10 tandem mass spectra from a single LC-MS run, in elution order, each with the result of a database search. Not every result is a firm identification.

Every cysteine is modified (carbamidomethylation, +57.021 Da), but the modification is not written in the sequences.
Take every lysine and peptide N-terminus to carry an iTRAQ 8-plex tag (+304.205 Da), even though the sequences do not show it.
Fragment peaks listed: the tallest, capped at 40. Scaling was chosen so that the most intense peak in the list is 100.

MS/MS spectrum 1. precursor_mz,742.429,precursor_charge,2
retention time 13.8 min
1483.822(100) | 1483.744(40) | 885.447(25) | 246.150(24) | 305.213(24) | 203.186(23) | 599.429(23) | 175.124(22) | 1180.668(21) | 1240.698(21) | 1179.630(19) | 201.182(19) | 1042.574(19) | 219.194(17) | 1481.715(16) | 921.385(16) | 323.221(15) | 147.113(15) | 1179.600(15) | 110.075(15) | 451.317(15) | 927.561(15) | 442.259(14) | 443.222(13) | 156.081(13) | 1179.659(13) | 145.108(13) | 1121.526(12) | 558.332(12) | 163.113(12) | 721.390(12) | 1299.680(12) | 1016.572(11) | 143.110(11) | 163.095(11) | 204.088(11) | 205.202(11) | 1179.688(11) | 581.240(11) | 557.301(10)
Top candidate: HN(deam)NVDIVVIR (tentative, 45%)
Precursor neutral mass: 1482.843 Da
Matched peaks: 305.213 [tag ion], 443.222 [b5++], 557.301 [b2+], 599.429 [y5+], 885.447 [b5+], 927.561 [y8+], 1042.574 [y9+], 1179.630 [b8-NH3+]

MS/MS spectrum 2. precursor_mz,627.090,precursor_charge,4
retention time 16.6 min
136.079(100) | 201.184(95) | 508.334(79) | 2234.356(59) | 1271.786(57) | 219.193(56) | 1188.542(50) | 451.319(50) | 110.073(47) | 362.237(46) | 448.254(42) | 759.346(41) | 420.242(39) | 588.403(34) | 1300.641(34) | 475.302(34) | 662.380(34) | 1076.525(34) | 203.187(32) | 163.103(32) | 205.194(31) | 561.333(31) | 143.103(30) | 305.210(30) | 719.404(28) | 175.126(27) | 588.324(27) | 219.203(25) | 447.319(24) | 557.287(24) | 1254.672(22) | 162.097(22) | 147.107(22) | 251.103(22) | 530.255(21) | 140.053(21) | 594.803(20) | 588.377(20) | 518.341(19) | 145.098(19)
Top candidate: DHSDVSNQLYANYAIGK picked at isotope +2 (fair, 70%) or DHSDVSNQLYAN(deam)YAIGK picked at isotope +1 (speculative, 10%) or DHSDVSNQ(deam)LYANYAIGK picked at isotope +1 (speculative, 5%)
Deamidation and a 13C precursor both add about 1 Da.
Precursor neutral mass: 2504.331 Da (M+2 peak)
Matched peaks under the best match: 110.073 [imm H], 305.210 [tag ion], 420.242 [b1+], 451.319 [y1+], 508.334 [y2+], 530.255 [b7++], 759.346 [b4+], 1300.641 [b9+]

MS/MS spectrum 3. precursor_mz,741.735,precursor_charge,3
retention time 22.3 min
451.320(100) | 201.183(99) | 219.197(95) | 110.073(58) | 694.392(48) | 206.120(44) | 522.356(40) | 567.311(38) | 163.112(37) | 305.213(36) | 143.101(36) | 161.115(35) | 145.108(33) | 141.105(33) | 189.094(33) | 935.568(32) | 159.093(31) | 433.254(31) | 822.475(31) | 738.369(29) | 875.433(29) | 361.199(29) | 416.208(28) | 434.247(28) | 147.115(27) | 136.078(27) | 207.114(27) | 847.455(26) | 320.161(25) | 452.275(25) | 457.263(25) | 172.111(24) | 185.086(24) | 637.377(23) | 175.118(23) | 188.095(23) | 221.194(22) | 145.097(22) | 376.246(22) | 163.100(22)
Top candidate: FN(deam)GGGHINHSIFWK (tentative, 50%)
Precursor neutral mass: 2222.183 Da
Matched peaks: 110.073 [imm H], 159.093 [imm W], 305.213 [tag ion], 451.320 [y1+], 452.275 [b1+], 567.311 [b2+], 738.369 [b5+], 875.433 [b6+]

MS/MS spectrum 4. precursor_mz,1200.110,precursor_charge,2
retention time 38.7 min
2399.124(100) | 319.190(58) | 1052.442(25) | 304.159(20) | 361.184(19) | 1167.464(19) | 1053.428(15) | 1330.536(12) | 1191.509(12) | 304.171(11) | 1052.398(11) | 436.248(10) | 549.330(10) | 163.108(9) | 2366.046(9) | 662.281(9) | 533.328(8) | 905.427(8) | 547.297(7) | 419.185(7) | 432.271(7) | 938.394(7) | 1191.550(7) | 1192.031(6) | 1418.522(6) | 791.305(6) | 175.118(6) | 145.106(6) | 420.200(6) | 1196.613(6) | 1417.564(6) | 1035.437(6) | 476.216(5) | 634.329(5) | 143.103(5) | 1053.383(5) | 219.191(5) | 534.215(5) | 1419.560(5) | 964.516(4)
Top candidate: MISTSEEIAQVGTISAN(deam)GER picked at isotope +1 (fair, 70%)
Precursor neutral mass: 2398.205 Da (M+1 peak)
Matched peaks: 175.118 [y1+], 304.159 [y2+], 361.184 [y3+], 436.248 [b1+], 476.216 [y4+], 549.330 [b2+], 905.427 [y9+]

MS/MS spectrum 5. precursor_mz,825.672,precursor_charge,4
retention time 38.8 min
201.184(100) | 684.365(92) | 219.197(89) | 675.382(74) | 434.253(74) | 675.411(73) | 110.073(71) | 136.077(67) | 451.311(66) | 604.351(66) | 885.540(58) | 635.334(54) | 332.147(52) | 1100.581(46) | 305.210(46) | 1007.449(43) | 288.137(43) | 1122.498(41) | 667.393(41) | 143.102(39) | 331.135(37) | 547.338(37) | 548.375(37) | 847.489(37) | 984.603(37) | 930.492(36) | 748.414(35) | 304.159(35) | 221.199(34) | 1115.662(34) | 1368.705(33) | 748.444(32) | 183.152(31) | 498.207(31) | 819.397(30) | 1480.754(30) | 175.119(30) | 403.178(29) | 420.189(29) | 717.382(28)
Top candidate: ELGAPIVMHDYLTGGFTAN(deam)TSLAHYCR (tentative, 50%) or ELGAPIVMHDYLTGGFTANTSLAHYCR picked at isotope +1 (tentative, 40%)
Deamidation and a 13C precursor both add about 1 Da.
Precursor neutral mass: 3298.659 Da
Matched peaks under the best match: 110.073 [imm H], 136.077 [imm Y], 175.119 [y1+], 305.210 [tag ion], 434.253 [b1+], 498.207 [y3+], 547.338 [b2+], 604.351 [b3+], 675.411 [b4+], 684.365 [b10++], 819.397 [y6+], 885.540 [b6+], 984.603 [b7+], 1115.662 [b8+], 1122.498 [y9+]

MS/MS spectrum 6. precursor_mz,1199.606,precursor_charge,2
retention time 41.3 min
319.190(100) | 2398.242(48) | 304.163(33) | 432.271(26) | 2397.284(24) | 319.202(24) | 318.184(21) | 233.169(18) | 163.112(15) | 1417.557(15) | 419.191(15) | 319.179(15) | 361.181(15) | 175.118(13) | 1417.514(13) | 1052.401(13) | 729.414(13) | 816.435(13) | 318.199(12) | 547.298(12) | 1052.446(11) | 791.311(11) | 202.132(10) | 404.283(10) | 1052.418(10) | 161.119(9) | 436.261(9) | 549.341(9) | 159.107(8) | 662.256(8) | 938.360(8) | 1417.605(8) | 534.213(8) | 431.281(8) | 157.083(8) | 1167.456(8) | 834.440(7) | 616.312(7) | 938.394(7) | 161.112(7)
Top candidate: MISTSEEIAQVGTISAN(deam)GER (tentative, 55%) or MISTSEEIAQVGTISANGER picked at isotope +1 (speculative, 5%)
Deamidation and a 13C precursor both add about 1 Da.
Precursor neutral mass: 2397.197 Da
Matched peaks under the best match: 175.118 [y1+], 304.163 [y2+], 361.181 [y3+], 436.261 [b1+], 549.341 [b2+]

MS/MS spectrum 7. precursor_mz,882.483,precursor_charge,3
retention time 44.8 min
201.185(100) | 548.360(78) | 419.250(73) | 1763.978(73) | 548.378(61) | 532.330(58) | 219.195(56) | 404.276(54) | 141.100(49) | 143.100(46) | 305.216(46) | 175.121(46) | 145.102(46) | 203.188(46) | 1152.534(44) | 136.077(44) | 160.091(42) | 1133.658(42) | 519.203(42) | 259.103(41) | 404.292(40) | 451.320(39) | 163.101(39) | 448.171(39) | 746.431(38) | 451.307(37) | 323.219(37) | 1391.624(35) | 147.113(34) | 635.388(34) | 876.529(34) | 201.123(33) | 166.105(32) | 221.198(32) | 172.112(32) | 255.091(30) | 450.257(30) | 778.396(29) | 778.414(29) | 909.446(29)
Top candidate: NIMDMN(deam)AGLGSFAAAIQSPK (fair, 70%) or NIMDMNAGLGSFAAAIQSPK picked at isotope +1 (speculative, 10%)
Deamidation and a 13C precursor both add about 1 Da.
Precursor neutral mass: 2644.427 Da
Matched peaks under the best match: 419.250 [b1+], 451.320 [y1+], 532.330 [b2+], 548.378 [y2+], 635.388 [a3+], 746.431 [y4-NH3+], 778.414 [b4+], 876.529 [y5+], 909.446 [b5+], 1152.534 [b8+]

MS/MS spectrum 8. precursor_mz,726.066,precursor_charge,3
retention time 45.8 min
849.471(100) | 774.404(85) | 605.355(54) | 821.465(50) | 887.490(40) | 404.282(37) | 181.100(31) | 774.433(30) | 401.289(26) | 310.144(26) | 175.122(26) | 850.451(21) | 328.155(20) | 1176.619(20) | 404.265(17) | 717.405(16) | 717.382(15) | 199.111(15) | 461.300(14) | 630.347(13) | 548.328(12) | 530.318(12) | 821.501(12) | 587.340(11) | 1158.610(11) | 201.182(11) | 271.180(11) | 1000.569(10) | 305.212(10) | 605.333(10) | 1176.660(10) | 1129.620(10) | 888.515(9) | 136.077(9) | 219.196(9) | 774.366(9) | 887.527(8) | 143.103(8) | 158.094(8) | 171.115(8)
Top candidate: VGSGPFPTEILGSGGDLLR (fair, 75%)
Precursor neutral mass: 2175.176 Da
Matched peaks: 158.094 [y1-NH3+], 175.122 [y1+], 271.180 [y2-NH3+], 305.212 [tag ion], 401.289 [y3+], 404.282 [b1+], 461.300 [b2+], 530.318 [b3-H2O+], 548.328 [b3+], 587.340 [b4-H2O+], 605.355 [b4+], 630.347 [y6+], 717.382 [y7+], 774.404 [y8+], 849.471 [b6+], 887.490 [y9+], 1000.569 [y10+], 1129.620 [y11+], 1158.610 [b9-H2O+], 1176.619 [b9+]

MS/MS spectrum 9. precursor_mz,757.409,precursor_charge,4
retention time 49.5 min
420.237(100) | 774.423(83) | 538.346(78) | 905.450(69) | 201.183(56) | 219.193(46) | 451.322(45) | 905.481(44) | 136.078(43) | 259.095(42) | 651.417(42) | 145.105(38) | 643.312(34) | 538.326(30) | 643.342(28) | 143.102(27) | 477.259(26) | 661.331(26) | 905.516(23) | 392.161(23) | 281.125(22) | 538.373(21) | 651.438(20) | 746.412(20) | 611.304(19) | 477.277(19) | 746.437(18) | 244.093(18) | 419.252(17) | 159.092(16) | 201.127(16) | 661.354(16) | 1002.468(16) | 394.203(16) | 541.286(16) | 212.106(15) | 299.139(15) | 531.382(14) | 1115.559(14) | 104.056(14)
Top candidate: N(deam)GPSLMPGGSLQAYNNIQDILSK (good, 90%)
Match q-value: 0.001
Precursor neutral mass: 3025.607 Da
Matched peaks: 136.078 [imm Y], 420.237 [b1+], 451.322 [y1+], 477.259 [b2+], 538.346 [y2+], 643.342 [b4-H2O+], 651.438 [y3+], 661.354 [b4+], 746.437 [a5+], 774.423 [b5+], 905.481 [b6+]

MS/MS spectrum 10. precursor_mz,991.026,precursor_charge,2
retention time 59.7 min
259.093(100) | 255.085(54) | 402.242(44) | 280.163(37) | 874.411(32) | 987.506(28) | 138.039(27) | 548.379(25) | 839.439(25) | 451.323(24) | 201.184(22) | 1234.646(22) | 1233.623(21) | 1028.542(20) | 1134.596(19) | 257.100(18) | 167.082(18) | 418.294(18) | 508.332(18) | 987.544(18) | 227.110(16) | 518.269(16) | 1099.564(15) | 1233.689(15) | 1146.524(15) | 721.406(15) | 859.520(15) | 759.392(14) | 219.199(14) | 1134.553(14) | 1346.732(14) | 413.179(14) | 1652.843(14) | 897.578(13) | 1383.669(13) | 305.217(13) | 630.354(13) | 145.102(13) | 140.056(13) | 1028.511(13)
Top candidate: APCIVFIDEIDAVGR picked at isotope +2 (firm, 99%)
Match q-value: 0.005
Precursor neutral mass: 1980.037 Da (M+2 peak)
Matched peaks: 402.242 [y4+], 630.354 [y6+], 759.392 [y7+], 874.411 [y8+], 987.506 [y9+], 1134.596 [y10+], 1233.623 [y11+], 1346.732 [y12+]

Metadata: The material is from Arachis hypogaea. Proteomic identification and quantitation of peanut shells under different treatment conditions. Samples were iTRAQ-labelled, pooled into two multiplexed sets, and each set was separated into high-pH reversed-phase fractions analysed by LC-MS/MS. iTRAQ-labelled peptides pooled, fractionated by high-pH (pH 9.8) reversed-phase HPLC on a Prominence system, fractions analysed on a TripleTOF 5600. Sample details: run type: fraction series; material: shell; extract: high-pH reversed-phase peptide fraction; itraq channels: mixed treatment conditions. The enzyme used for digestion was trypsin. Instrument | TripleTOF 5600.